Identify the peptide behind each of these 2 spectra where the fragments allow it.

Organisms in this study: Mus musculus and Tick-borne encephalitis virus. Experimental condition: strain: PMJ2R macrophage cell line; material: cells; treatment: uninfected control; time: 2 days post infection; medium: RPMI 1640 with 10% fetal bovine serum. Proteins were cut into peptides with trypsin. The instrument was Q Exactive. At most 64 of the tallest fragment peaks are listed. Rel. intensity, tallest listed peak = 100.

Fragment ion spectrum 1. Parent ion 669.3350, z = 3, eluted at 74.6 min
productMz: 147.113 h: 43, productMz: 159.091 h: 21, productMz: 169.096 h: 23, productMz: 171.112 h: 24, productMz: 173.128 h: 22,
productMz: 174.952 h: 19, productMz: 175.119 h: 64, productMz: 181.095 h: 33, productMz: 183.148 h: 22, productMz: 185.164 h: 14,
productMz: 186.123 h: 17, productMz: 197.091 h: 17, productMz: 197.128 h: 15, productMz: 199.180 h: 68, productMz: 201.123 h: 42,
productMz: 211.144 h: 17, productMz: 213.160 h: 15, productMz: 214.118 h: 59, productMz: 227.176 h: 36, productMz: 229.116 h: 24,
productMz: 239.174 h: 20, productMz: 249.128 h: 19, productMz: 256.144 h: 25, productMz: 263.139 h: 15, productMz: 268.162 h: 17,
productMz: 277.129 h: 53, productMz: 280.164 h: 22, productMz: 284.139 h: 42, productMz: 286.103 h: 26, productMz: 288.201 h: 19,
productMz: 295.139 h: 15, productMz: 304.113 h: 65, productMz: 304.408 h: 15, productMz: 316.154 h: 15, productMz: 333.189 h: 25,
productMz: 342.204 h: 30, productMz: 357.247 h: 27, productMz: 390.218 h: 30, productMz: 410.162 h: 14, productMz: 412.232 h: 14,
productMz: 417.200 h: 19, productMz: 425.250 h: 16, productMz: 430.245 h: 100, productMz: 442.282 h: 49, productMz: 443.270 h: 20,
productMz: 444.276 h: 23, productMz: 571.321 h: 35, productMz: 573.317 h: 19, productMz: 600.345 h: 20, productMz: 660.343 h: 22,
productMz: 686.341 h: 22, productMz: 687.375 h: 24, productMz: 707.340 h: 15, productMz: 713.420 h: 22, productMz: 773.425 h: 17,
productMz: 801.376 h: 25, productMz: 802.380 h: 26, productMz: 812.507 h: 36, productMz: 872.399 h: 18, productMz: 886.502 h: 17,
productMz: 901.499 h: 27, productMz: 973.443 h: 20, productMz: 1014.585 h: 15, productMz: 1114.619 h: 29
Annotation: y1 175.119; a2 186.123; b2-NH3 197.091; b2 214.118; y4-NH3 425.250; y4 442.282; y5 571.321; y6 686.341; y7 801.376; y7 M+1 802.380; y8 872.399; y9 973.443
Proposed sequence: VNPTVFFDITADDEPLGR
Confidence in the match: 0.90
Runners-up: none close

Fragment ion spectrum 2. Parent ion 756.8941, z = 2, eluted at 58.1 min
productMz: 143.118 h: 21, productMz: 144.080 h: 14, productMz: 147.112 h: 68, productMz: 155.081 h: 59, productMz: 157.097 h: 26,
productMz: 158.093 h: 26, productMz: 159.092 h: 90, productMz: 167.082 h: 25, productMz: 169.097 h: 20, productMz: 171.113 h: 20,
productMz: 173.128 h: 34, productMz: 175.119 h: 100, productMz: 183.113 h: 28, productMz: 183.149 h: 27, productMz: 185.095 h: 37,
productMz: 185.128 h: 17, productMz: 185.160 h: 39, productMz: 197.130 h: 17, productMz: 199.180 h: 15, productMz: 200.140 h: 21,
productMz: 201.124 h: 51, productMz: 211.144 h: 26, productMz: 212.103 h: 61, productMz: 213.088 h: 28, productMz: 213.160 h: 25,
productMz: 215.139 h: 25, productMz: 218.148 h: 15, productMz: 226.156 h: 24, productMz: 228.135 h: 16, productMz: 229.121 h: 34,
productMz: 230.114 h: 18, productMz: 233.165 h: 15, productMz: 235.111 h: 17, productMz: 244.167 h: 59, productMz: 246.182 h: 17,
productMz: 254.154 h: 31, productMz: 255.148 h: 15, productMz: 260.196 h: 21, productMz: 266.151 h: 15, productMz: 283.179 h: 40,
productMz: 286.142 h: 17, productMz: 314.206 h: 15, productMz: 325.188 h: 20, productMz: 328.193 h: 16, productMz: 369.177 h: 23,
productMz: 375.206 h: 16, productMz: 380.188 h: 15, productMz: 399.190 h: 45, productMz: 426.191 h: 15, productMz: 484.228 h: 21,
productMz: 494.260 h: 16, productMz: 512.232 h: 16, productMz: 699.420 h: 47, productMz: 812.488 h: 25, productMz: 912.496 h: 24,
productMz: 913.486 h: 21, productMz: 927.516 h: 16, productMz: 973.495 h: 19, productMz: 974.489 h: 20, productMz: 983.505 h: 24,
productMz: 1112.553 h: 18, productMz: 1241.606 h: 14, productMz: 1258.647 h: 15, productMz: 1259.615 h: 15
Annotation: b2 157.097; y1-NH3 158.093; y1 175.119; y2-NH3 255.148; b3 286.142; y7 812.488; y8 927.516; b12 1241.606
Proposed sequence: VGENVSDVTPSRPR
Confidence in the match: 0.75
Runners-up: GPGVDLPSVDLSMPK at M+1 (confidence 0.10)
The evidence is split between these peptides.